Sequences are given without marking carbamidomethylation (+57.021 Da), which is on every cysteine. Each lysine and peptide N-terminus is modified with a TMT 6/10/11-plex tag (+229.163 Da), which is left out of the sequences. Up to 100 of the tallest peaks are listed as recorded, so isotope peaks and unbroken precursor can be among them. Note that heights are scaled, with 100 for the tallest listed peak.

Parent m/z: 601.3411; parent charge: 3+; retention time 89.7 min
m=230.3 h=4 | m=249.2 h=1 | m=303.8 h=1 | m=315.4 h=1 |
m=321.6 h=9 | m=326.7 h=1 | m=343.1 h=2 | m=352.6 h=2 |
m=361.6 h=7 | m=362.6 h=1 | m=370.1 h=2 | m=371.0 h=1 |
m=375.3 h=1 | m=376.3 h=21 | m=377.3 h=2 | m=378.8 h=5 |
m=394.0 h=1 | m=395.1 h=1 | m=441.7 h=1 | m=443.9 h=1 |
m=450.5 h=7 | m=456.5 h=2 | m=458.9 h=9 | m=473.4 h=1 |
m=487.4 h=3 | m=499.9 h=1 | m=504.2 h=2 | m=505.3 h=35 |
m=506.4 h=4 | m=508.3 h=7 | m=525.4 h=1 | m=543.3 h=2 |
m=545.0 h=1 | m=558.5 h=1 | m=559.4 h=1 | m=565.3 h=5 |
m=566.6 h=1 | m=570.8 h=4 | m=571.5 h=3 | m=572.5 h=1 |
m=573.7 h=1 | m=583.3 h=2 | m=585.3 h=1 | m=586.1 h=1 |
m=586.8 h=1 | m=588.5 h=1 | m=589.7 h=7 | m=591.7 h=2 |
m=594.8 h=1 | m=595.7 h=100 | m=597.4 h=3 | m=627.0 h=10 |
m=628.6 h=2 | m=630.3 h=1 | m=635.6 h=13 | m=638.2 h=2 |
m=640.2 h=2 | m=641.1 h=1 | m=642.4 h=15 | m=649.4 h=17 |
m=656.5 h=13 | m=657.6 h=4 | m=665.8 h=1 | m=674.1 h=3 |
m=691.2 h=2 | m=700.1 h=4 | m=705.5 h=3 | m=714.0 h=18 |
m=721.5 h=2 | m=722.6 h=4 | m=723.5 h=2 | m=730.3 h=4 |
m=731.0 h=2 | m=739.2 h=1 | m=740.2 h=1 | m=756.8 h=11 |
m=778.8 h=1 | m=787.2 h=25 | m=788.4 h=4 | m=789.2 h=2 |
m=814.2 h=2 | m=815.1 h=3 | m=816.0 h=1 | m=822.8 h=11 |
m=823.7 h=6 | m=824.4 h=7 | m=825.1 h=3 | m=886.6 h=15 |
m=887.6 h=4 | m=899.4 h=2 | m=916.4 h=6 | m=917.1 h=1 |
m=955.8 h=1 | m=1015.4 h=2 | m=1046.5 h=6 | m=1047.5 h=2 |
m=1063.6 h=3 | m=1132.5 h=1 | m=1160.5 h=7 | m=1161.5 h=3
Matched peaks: {"376.3": "y1", "505.3": "y2", "642.4": "y3", "321.6": "y3(2+)", "378.8": "y4(2+)", "916.4": "y5", "458.9": "y5(2+)", "508.3": "y6(2+)", "674.1": "y9(2+)", "730.3": "y10(2+)", "456.5": "b2", "656.5": "b4", "886.6": "b6", "1046.5": "b7", "1160.5": "b8", "649.4": "b9(2+)", "714.0": "b10(2+)", "595.7": "p-H2O(3+)", "377.3": "y1+i", "506.4": "y2+i", "657.6": "b4+i", "887.6": "b6+i", "1047.5": "b7+i", "1161.5": "b8+i"}
Match: LLSLMVCNHEK
Conf.: firm
Formula: C73[13C]8H138N18[15N]2O21S2
Calculated monoisotopic mass: 1800.9996 Da
Mass error: +1.0 ppm
Intensity explained: 59%
Bond coverage: 9 of 10
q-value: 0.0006
Order not shown by the fragments: S3-L4

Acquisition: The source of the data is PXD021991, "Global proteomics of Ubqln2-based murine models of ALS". The study's record names Homo sapiens and Mus musculus. Proteolysis: trypsin. The data were collected using CID fragmentation. Fragment tolerance: 0.5 m/z.